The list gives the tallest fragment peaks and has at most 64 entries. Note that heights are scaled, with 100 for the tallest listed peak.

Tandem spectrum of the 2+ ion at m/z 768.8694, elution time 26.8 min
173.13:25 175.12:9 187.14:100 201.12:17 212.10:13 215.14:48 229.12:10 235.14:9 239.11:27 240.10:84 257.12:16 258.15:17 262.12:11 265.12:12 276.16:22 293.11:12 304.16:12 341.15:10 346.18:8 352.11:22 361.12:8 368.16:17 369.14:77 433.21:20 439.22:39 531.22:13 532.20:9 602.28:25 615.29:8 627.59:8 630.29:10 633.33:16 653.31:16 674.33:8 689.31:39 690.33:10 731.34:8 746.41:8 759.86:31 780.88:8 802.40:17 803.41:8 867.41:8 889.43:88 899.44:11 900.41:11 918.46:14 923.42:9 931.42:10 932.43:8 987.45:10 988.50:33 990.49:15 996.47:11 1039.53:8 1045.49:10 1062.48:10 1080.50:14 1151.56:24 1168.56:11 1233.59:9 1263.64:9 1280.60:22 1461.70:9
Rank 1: QQEYVSLSYYEK
Certainty: confident, 99%
Mods: none; Chemical formula: C70H101N15O24; Matched intensity: 56%; Bond coverage: 9 of 11; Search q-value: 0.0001; Measured neutral mass: 1535.724 Da
Interpreted peaks: SL-CO internal at 173.13, SL internal at 201.12, b2-H2O at 239.11, b2-NH3 at 240.10, b2 at 257.12, y2-H2O at 258.15, EY-CO internal at 265.12, y2 at 276.16, EY internal at 293.11, b3-H2O at 368.16, b3-NH3 at 369.14, y3 at 439.22, b4-H2O at 531.22, b4-NH3 at 532.20, y4 at 602.28, b5-H2O at 630.29, y5 at 689.31, parent-H2O++ at 759.86, y6 at 802.40, y7 at 889.43, y8 at 988.50, b9-H2O at 1080.50, y9 at 1151.56, y10 at 1280.60

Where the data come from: Recorded for this sample: organism: Plasmodium falciparum; strain: NF54; extract: streptavidin pull-down of biotinylated proteins; method: nanoLC-MS/MS Orbitrap Exploris 480 DDA positive mode. The protease used was trypsin. Fragmentation used: HCD.